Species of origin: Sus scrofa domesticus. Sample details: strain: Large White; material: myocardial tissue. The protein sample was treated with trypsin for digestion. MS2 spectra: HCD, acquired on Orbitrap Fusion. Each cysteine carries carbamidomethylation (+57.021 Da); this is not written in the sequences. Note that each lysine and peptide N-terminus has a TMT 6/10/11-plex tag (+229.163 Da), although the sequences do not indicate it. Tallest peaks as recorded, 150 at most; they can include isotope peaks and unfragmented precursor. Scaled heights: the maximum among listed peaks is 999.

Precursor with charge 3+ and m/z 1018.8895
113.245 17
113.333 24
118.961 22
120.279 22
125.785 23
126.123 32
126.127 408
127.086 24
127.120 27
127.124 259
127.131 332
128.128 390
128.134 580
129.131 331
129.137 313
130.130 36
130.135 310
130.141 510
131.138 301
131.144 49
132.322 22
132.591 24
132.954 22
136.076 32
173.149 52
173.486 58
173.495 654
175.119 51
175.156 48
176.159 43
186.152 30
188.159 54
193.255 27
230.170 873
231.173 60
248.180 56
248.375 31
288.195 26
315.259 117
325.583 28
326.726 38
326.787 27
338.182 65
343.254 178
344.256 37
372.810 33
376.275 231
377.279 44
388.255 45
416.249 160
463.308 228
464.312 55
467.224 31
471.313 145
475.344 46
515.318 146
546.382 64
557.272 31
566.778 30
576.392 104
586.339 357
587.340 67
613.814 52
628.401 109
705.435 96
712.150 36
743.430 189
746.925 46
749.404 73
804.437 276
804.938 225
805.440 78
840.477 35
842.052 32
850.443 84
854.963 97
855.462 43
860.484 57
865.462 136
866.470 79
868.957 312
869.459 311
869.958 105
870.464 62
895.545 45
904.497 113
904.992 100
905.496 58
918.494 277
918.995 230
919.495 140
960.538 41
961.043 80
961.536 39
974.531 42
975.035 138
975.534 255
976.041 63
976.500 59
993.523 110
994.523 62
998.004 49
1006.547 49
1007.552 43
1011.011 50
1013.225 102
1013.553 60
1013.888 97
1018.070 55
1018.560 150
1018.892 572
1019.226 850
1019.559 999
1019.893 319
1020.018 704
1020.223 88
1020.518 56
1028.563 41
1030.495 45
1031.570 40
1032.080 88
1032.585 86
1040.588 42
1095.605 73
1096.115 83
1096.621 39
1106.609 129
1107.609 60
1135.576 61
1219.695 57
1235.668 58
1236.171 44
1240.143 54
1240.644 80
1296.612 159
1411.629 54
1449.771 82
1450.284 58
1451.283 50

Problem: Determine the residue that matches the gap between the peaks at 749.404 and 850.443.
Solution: Difference 101.039, in line with threonine (T) (residue mass 101.048).

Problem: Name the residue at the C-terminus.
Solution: Residue: lysine (K).

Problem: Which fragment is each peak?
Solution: 376.275 y1+ +K, 463.308 y2+ +S, 576.392 y3+ +I, 705.435 y4+ +E, 865.462 y5+ +C, 993.523 y6+ +Q, 1106.609 y7+ +L, 1219.695 y8+ +I, 960.538 y12++, 343.254 b1+ +L, 471.313 b2+ +Q, 586.339 b3+ +D, 749.404 b4+ +Y, 850.443 b5+ +T, 1006.547 b7+ +GV, 1135.576 b8+ +E, 746.925 b9++ +K, 804.437 b10++ +D, 868.957 b11++ +E, 918.494 b12++ +V, 975.035 b13++ +I, 1031.570 b14++ +L, 1095.605 b15++ +Q, 1240.143 b17++ +CE, 976.500 y6-NH3+, 315.259 a1+, 1013.225 parent-NH3+++, 1018.892 parent+++, 136.076 Imm-Y, 230.170 whole tag, 126.123 reporter ion, 126.127 reporter ion, 127.120 reporter ion, 127.124 reporter ion, 127.131 reporter ion, 128.128 reporter ion, 128.134 reporter ion, 129.131 reporter ion, 129.137 reporter ion, 130.130 reporter ion, 130.135 reporter ion, 130.141 reporter ion, 131.138 reporter ion, 131.144 reporter ion, 231.173 whole tag 13C, 344.256 b1+ 13C, 377.279 y1+ 13C, 464.312 y2+ 13C, 587.340 b3+ 13C, 804.938 b10++ 13C, 805.440 b10++ 13C2, 866.470 y5+ 13C, 869.459 b11++ 13C, 869.958 b11++ 13C2, 870.464 b11++ 13C3, 918.995 b12++ 13C, 919.495 b12++ 13C2, 961.043 y12++ 13C, 975.534 b13++ 13C, 976.041 b13++ 13C2, 994.523 y6+ 13C, 1007.552 b7+ 13C, 1013.553 parent-NH3+++ 13C, 1013.888 parent-NH3+++ 13C2, 1019.226 parent+++ 13C, 1019.559 parent+++ 13C2, 1019.893 parent+++ 13C3, 1032.080 b14++ 13C, 1032.585 b14++ 13C2, 1096.115 b15++ 13C, 1096.621 b15++ 13C2, 1107.609 y7+ 13C, 1240.644 b17++ 13C

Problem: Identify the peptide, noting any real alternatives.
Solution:
1. LQDYTGVEKDEVILQCEISK 99%